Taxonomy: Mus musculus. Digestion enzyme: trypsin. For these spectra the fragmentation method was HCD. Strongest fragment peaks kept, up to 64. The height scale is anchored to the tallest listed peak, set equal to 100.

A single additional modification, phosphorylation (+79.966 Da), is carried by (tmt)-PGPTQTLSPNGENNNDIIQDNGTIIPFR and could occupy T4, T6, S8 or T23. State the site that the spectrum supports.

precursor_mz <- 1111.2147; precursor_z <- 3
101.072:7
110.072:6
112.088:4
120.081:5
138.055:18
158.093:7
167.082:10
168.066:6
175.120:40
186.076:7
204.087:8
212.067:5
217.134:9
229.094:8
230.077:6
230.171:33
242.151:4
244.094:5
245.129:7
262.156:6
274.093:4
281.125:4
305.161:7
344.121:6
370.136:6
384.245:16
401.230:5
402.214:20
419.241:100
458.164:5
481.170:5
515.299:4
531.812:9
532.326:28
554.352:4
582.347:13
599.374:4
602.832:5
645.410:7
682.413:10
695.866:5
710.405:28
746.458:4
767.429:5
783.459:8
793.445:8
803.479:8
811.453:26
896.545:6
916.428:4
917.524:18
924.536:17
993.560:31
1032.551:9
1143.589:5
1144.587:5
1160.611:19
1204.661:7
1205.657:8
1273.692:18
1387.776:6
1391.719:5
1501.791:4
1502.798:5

Take b6 at 811.453 and b7 at 924.536: this evidence fits S8 and not T6. Placement on S8 fits b5 at 710.405, b6 at 811.453 and b7 at 924.536; placement on T4 does not. y8 at 917.524, y10 at 1160.611 and y11 at 1273.692: consistent with S8, not with T23. The residue carrying it is S8: (tmt)-PGPTQTLS(ph)PNGENNNDIIQDNGTIIPFR.

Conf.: near certain, 99%
Annotated peaks:
ion	m/z
y1	175.120
y3	419.241
y4	532.326
y5	645.410
y6	746.458
y7	803.479
y8	917.524
y9	1032.551
y10	1160.611
y11	1273.692
b2	384.245
b4	582.347
b5	710.405
b6	811.453
b7	924.536
y1-17	158.093
y2-17	305.161
y3-18	401.230
y3-17	402.214
y4-17	515.299
y10-17	1143.589
b6-18	793.445
b8-98	993.560
b10-98	1204.661
a4	554.352
a5	682.413
a6	783.459
a7	896.545
int PF-28	217.134
int NN	229.094
int ND	230.077
int IQ	242.151
int EN	244.094
int PF	245.129
int NND	344.121
int NNND	458.164
Q immonium	101.072
R-17 immonium	112.088
F immonium	120.081
intact tag	230.171
y10-17 iso1	1144.587
b10-98 iso1	1205.657